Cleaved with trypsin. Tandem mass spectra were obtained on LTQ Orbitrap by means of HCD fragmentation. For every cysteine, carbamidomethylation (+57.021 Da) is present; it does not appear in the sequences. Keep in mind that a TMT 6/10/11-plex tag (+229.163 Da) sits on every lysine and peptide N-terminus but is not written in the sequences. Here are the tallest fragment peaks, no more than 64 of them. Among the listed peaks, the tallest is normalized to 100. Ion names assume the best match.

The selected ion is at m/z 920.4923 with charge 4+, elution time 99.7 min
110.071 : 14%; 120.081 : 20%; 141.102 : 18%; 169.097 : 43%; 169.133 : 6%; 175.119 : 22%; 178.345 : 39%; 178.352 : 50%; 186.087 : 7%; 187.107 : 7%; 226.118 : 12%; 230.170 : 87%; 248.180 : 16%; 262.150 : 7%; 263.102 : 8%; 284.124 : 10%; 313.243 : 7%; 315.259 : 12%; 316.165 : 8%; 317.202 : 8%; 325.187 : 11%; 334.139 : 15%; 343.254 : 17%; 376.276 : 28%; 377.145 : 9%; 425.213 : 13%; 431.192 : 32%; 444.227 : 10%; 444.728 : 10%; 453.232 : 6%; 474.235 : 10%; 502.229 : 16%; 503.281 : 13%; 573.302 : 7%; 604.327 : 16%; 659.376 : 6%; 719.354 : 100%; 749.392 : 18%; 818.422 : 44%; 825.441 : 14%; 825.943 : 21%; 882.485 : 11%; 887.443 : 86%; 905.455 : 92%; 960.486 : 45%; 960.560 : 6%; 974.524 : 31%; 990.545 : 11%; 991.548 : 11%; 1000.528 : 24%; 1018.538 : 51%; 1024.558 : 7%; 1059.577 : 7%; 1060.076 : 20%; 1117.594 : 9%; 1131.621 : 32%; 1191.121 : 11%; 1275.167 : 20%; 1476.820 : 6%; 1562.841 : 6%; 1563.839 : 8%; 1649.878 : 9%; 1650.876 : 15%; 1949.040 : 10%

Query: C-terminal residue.
That is arginine (R).

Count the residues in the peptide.
30 residues in total.

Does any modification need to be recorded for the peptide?
No reportable modification.

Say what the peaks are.
719.354: b4, 905.455: b6, 230.170: whole tag, 887.443: b6-H2O, 1018.538: b7, 960.486: y8, 818.422: b5, 169.097: internal PA, 1131.621: b8, 431.192: internal PAFD, 974.524: y16++, 1000.528: b7-H2O, 175.119: y1, 825.943: y13++ isotope, 120.081: imm F, 141.102: internal PA-CO, 749.392: y6, 502.229: internal WTDV, 604.327: b3, 1650.876: y13 isotope, 334.139: internal AFD, 825.441: y13++, 503.281: b2, 425.213: y3, 226.118: internal PQ, 991.548: a7 isotope, 325.187: internal PQV, 990.545: a7, 1649.878: y13, 263.102: internal FD, 316.165: internal PAF, 317.202: b1, 1563.839: y12 isotope, 187.107: internal VS, 186.087: internal GQ, 262.150: y2, 1059.577: y18++, 1562.841: y12, 659.376: y9++

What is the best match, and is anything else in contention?
SWTDVSLLPAFDAVGQLSSGTKPNPQVYSR, probability 0.99